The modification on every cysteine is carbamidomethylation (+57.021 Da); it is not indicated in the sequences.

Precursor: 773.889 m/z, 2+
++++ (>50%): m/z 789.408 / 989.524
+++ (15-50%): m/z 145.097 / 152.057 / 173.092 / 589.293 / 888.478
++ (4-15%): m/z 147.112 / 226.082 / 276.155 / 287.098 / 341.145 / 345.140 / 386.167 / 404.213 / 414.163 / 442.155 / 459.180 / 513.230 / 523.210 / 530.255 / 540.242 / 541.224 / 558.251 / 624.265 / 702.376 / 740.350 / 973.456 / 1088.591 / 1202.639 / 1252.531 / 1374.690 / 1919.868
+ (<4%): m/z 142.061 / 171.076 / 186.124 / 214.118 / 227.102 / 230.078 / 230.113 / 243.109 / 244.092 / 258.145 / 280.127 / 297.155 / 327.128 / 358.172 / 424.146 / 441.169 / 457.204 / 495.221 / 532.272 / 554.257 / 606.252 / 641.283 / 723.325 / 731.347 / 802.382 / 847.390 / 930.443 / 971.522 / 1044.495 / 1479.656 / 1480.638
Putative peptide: TAGDNVTVSIGQGAEK (firm, 99%)
Modifications: none
Molecular formula: C63H107N19O26
Theoretical neutral mass: 1545.7635 Da
Matched intensity: 77%
Cleavages seen: 13 of 15
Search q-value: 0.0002
From protein: Myosin-2 (myo-2, P12845)
Protein positions: 50-65
Organism: Caenorhabditis elegans
Order taken from the database: T1-A2, G13-A14
Assigned peaks: 145.097 is a2; 147.112 is y1; 173.092 is b2; 186.124 is int NV-CO; 214.118 is int NV; 230.078 is int DN; 230.113 is b3; 243.109 is int GQG; 244.092 is int AGD; 258.145 is y2-H2O; 276.155 is y2; 287.098 is int GDN; 327.128 is b4-H2O; 345.140 is b4; 386.167 is int GDNV; 404.213 is y4; 441.169 is b5-H2O; 442.155 is b5-NH3; 459.180 is b5; 530.255 is a6; 532.272 is y5; 540.242 is b6-H2O; 541.224 is b6-NH3; 558.251 is b6; 589.293 is y6; 641.283 is b7-H2O; 702.376 is y7; 740.350 is b8-H2O; 789.408 is y8; 888.478 is y9; 971.522 is y10-H2O; 989.524 is y10; 1088.591 is y11; 1202.639 is y12; 1374.690 is y14

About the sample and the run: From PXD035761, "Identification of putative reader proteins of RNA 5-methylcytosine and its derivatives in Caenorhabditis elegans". Organism(s): Caenorhabditis elegans. Sample conditions: material: whole worm lysate, RNA bait pulldown; time: gravid adult; medium: NGM plates with E. coli HB101. Protein cleavage by trypsin. MS/MS acquired on Q Exactive. Fragment m/z values are singly charged equivalents where a charge could be assigned, and as recorded otherwise.